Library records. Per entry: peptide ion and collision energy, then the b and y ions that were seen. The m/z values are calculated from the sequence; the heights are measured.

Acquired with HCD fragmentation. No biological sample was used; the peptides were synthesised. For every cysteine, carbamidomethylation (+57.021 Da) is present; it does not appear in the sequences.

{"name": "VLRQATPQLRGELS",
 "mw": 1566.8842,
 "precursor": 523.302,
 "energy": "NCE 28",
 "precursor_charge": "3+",
 "mz_array": [106.050, 213.160, 219.134, 249.163, 284.682, 335.206, 369.261, 383.732, 401.725, 405.198, 447.761, 450.251, 497.319, 500.775, 504.303, 561.299, 568.357, 582.354, 610.865, 669.404, 674.383, 675.386, 678.373, 731.928, 734.915, 766.457, 802.442, 894.516, 899.495, 1000.542],
 "intensity_array": [29, 2, 7, 1, 4, 18, 3, 7, 1, 1, 2, 66, 2, 2, 1, 4, 13, 5, 1, 43, 15, 100, 10, 74, 4, 1, 7, 1, 40, 1],
 "ann": ["y1", "b2", "y2", "b4^2", "b5^2", "b6^2", "b3", "b7^2", "y7^2", "y4", "b8^2", "y8^2", "b4", "y9^2", "b9^2", "y5", "b5", "b10^2", "b11^2", "b6", "y6", "b12^2", "y12^2", "b13^2", "y13^2", "b7", "y7", "b8", "y8", "y9"]}

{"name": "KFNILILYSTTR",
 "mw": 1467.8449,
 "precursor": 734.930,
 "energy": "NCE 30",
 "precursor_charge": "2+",
 "mz_array": [175.119, 276.167, 276.171, 377.214, 390.214, 464.246, 503.298, 616.382, 627.310, 729.466, 740.394, 842.550, 853.478, 966.562, 1005.613, 1079.646, 1092.645, 1193.689, 1193.693, 1340.757],
 "intensity_array": [11, 22, 22, 4, 12, 17, 31, 27, 42, 22, 78, 10, 87, 100, 4, 23, 1, 53, 53, 26],
 "ann": ["y1", "y2", "b2", "y3", "b3", "y4", "b4", "b5", "y5", "b6", "y6", "b7", "y7", "y8", "b8", "y9", "b9", "y10", "b10", "y11"]}

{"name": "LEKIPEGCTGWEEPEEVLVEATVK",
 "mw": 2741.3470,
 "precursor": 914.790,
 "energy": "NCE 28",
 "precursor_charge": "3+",
 "mz_array": [147.113, 243.134, 371.229, 418.266, 484.313, 547.309, 607.337, 646.377, 759.461, 1085.530, 1213.667, 1342.710, 1400.651, 1471.753],
 "intensity_array": [16, 11, 17, 14, 50, 21, 77, 27, 40, 15, 100, 17, 13, 15],
 "ann": ["y1", "b2", "b3", "y4", "b4", "y5", "y11^2", "y6", "y7", "b10", "y11", "y12", "b12", "y13"]}

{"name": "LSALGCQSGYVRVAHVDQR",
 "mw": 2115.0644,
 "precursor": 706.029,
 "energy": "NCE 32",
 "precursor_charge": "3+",
 "mz_array": [175.119, 201.123, 272.160, 303.178, 385.245, 490.773, 650.349, 654.332, 693.865, 757.895, 824.437, 837.910, 866.421, 907.454, 922.963, 958.481, 1001.997],
 "intensity_array": [6, 10, 12, 45, 2, 1, 2, 4, 15, 14, 2, 18, 100, 2, 28, 24, 15],
 "ann": ["y1", "b2", "b3", "y2", "b4", "y8^2", "y11^2", "y5", "y12^2", "y13^2", "y7", "y14^2", "y15^2", "b17^2", "y16^2", "y17^2", "y18^2"]}

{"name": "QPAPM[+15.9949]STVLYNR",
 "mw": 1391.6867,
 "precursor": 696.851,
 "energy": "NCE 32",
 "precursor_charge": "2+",
 "mz_array": [175.119, 226.119, 289.162, 297.156, 452.225, 548.776, 565.309, 584.295, 632.821, 664.378, 765.425, 852.457, 999.493, 1096.546, 1167.583, 1264.635],
 "intensity_array": [44, 16, 21, 26, 42, 100, 50, 13, 5, 34, 32, 70, 15, 23, 15, 5],
 "ann": ["y1", "b2", "y2", "b3", "y3", "y9^2", "y4", "y10^2", "y11^2", "y5", "y6", "y7", "y8", "y9", "y10", "y11"]}